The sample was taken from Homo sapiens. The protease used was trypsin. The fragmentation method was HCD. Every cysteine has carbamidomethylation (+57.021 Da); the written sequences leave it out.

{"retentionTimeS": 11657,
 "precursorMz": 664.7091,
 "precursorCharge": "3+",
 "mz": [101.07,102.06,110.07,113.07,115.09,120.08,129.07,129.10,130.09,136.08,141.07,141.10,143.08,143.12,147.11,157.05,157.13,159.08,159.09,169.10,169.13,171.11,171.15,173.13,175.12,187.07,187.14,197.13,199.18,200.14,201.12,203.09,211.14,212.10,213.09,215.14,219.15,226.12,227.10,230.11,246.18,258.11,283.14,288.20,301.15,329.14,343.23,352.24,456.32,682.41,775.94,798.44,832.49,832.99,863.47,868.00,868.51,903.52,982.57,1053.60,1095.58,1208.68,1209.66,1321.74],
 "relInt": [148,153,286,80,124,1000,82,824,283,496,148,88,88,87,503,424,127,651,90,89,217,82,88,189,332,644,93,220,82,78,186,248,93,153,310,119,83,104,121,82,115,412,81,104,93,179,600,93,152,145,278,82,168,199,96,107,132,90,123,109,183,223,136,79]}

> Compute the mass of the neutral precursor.
The m/z less the proton mass (1.00728), all multiplied by 3, is 1991.105 Da.

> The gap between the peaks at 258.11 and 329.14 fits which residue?
Gap: 71.03 | Match: alanine (A) | Residue mass: 71.04

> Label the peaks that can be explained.
- y1, 147.11
- y2, 246.18
- y3, 343.23
- y4, 456.32
- y6, 682.41
- y14 2+, 775.94
- y15 2+, 832.49
- y16 2+, 868.00
- y17 2+, 903.52
- b2, 187.07
- b3, 258.11
- b4, 329.14
- y1-H2O, 129.10
- y1-NH3, 130.09
- a2, 159.08
- a3, 230.11
- a4, 301.15
- imm(Q), 101.07
- imm(E), 102.06
- y15 2+ M+1, 832.99

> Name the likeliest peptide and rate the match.
N[Deamidated]AAALSQALRLEAPELPVK
Estimated probability: 99%

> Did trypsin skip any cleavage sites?
1, on the C-terminal side of R10.